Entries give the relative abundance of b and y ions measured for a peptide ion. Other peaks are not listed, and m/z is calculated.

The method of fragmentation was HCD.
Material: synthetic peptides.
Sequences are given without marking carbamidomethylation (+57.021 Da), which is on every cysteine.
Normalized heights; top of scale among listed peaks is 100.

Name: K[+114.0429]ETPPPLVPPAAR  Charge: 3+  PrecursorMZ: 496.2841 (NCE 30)
175.119:3 = y1
207.627:4 = y4^2
256.153:43 = y5^2
285.648:8 = b4^2
317.193:1 = y3
334.174:37 = b5^2
372.188:1 = b2
382.701:12 = b6^2
414.246:22 = y4
439.243:1 = b7^2
473.235:4 = b3
511.299:100 = y5
570.288:18 = b4
610.367:11 = y6
667.341:8 = b5
723.451:4 = y7
820.504:6 = y8
877.478:30 = b7
976.546:7 = b8

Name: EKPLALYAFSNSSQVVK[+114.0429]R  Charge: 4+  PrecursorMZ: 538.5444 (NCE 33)
175.119:38 = y1
258.145:17 = b2
372.230:6 = y5^2
417.257:68 = y2
443.755:8 = b8^2
459.262:8 = y7^2
516.325:100 = y3
539.319:90 = b5
559.799:25 = y9^2
615.394:84 = y4
633.333:29 = y10^2
652.403:50 = b6
668.852:13 = y11^2
743.452:56 = y5
750.384:18 = y12^2
768.888:7 = b14^2
815.466:26 = b7
830.484:61 = y6
886.503:11 = b8
917.516:47 = y7
1031.559:24 = y8
1118.591:27 = y9

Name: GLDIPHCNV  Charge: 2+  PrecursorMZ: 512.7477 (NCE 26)
118.086:2 = y1
171.113:27 = b2
286.140:51 = b3
392.160:7 = y3
399.224:4 = b4
529.219:10 = y4
626.271:100 = y5
739.356:15 = y6
854.383:50 = y7
907.409:3 = b8

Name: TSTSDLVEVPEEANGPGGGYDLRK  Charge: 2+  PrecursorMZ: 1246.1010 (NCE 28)
416.298:17 = y3
492.194:7 = b5
531.325:5 = y4
605.278:7 = b6
704.346:7 = b7
780.376:7 = y15^2
808.431:2 = y7
829.910:5 = y16^2
833.389:21 = b8
894.432:5 = y17^2
932.457:19 = b9
943.966:5 = y18^2
962.505:5 = y9
1000.508:14 = y19^2
1019.527:14 = y10
1133.570:10 = y11
1204.607:10 = y12
1333.650:7 = y13
1559.745:100 = y15
1658.813:14 = y16
1787.856:14 = y17
1886.924:5 = y18

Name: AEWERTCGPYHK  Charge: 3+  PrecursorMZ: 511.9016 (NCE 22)
147.113:1 = y1
201.087:23 = b2
467.198:1 = b7^2
509.748:5 = y8^2
574.269:13 = y9^2
601.309:3 = y5
667.309:100 = y10^2
694.296:2 = b11^2
731.830:6 = y11^2

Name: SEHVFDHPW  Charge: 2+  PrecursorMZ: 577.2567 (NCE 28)
205.097:5 = y1
217.082:4 = b2
302.150:100 = y2
354.141:34 = b3
426.685:7 = b7^2
439.209:4 = y3
453.209:19 = b4
469.219:64 = y7^2
475.212:4 = b8^2
533.741:3 = y8^2
600.278:5 = b5
701.304:23 = y5
715.305:14 = b6
800.373:21 = y6
852.363:27 = b7
937.432:7 = y7